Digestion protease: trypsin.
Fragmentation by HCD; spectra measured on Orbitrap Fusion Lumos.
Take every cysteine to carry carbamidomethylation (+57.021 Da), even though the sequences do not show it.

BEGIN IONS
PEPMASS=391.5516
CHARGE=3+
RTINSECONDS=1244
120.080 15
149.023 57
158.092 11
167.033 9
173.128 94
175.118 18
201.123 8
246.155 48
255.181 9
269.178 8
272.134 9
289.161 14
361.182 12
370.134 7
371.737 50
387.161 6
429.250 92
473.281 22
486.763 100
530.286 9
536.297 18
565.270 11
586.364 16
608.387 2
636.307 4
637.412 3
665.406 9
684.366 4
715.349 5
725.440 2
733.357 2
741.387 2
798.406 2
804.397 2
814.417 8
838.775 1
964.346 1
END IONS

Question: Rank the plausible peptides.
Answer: TVDDRIAIGGR
P(correct): 0.99

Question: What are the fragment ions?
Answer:
175.118 y1
289.161 y3
473.281 y5
586.364 y6
371.737 y7^2
429.250 y8^2
486.763 y9^2
536.297 y10^2
201.123 b2
158.092 y1-NH3
272.134 y3-NH3
725.440 y7-NH3
173.128 a2
387.161 int(DDR)

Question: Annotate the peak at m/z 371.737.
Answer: Peak m/z 371.737 -> y7^2: the last 7 residues (RIAIGGR), charge 2+.

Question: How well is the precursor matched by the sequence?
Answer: The mass error is +1.7 ppm, as the calculated m/z is 391.5509.